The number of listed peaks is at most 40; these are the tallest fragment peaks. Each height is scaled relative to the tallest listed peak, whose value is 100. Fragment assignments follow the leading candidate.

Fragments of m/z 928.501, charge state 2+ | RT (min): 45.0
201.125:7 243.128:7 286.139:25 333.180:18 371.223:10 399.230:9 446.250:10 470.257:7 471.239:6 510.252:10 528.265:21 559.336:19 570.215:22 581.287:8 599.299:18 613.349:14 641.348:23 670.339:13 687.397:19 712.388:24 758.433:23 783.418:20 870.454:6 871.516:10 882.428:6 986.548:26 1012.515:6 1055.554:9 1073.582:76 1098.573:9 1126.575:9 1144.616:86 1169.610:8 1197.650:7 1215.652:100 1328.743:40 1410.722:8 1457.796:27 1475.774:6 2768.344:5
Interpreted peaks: 333.180 is y3, 446.250 is y4, 559.336 is y5, 687.397 is y6, 758.433 is y7, 871.516 is y8, 986.548 is y9, 1073.582 is y10, 1144.616 is y11, 1215.652 is y12, 1328.743 is y13, 1457.796 is y14, 286.139 is b3, 399.230 is b4, 528.265 is b5, 641.348 is b6, 712.388 is b7, 783.418 is b8, 870.454 is b9, 1098.573 is b11, 1169.610 is b12, 1410.722 is b14, 201.125 is y2-NH3, 1055.554 is y10-H2O, 1126.575 is y11-H2O, 1197.650 is y12-H2O, 510.252 is b5-H2O, 371.223 is a4, 613.349 is a6, 243.128 is int(IE), 470.257 is int(QLLD), 471.239 is int(LDIE)
Suggested sequence: GLDIELAASDLAQLLDAK, probability 0.99
Elemental formula: C81H138N20O29 | Monoisotopic mass: 1854.9939 Da | Explained intensity: 89% | Bonds covered: 13 of 17 | Precursor neutral mass: 1854.987 Da | Residues whose order the peaks leave open: G1-D3, D16-K18

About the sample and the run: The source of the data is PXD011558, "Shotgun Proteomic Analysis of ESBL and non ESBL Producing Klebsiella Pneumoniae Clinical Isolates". Taxonomy: Klebsiella pneumoniae subsp. pneumoniae KP5-1. Protease: trypsin. The spectra were recorded on TripleTOF 5600.